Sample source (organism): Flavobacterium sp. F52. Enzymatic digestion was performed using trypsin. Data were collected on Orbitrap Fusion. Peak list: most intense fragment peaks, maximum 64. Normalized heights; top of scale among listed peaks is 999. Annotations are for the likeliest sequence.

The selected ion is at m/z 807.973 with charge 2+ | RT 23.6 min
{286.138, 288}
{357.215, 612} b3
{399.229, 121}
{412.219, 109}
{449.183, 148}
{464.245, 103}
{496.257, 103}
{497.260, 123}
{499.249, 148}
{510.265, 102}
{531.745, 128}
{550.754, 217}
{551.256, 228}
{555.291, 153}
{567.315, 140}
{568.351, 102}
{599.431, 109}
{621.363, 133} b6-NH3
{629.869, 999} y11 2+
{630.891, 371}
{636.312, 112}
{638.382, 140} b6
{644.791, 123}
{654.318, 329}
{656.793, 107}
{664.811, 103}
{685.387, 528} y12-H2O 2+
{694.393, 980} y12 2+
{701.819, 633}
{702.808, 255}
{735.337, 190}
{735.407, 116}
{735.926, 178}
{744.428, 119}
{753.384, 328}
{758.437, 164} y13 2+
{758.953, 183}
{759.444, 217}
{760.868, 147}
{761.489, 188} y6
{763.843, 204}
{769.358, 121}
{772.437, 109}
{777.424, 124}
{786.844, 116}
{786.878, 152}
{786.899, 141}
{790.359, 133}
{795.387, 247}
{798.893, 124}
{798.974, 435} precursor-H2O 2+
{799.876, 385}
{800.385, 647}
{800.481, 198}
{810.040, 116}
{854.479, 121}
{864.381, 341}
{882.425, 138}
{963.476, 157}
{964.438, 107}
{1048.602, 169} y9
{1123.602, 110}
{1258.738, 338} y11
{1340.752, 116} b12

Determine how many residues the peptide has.
14 residues in total.

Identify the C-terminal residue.
K (lysine).

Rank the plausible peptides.
VKEPIASEYPLIKK
Reliability: confident